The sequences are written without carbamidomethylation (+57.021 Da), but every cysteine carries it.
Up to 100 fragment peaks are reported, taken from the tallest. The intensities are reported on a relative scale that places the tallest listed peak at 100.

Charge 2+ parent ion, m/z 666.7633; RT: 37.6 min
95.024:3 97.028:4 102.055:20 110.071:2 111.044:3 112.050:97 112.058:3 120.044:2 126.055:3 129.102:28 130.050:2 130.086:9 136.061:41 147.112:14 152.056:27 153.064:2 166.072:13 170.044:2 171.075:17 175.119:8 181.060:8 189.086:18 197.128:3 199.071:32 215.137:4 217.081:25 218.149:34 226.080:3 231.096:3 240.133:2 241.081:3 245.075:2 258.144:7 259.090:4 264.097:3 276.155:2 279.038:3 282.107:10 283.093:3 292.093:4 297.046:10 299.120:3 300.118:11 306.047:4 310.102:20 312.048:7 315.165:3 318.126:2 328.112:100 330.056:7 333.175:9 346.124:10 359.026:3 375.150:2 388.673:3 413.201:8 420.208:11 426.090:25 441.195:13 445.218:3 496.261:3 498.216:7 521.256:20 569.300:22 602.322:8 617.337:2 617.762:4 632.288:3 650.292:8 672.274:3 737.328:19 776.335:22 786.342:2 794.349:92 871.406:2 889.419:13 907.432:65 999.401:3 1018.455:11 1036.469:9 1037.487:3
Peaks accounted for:
147.112  y1
218.149  y2
333.175  y3
420.208  y4
521.256  y5
650.292  y6
737.328  y7
794.349  y8
907.432  y9
1036.469  y10
297.046  b2
426.090  b3
129.102  y1-18
130.086  y1-17
315.165  y3-18
632.288  y6-18
776.335  y8-18
388.673  y8-18(2+)
889.419  y9-18
445.218  y9-18(2+)
1018.455  y10-18
199.071  b2-98
279.038  b2-18
328.112  b3-98
441.195  b4-98
498.216  b5-98
171.075  internal TS-18
189.086  internal TS
217.081  internal SE
231.096  internal ET
240.133  internal LGS-18
241.081  internal EE-18
258.144  internal LGS
259.090  internal EE
300.118  internal SET-18
318.126  internal SET
375.150  internal GSET
102.055  immonium E
Match: S[+79.9663]EELGSETSDAK
Reliability: confident
Monoisotopic mass: 1331.5130 Da | Precursor mass error: -0.7 ppm | Matched intensity: 65% | Cleavages seen: 10 of 11 | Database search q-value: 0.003 | Residues the ladder does not order: S1-E2

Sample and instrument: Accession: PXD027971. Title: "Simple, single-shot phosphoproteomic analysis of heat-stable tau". The study's record names Macaca mulatta and Rattus norvegicus. Sample conditions: material: dorsolateral prefrontal cortex; time: 19.5 years of age; age group: aged, low tau phosphorylation; extract: heat-stable fraction, TiO2 phosphopeptide enrichment. Protease for the digest: trypsin. MS/MS acquired on Q Exactive.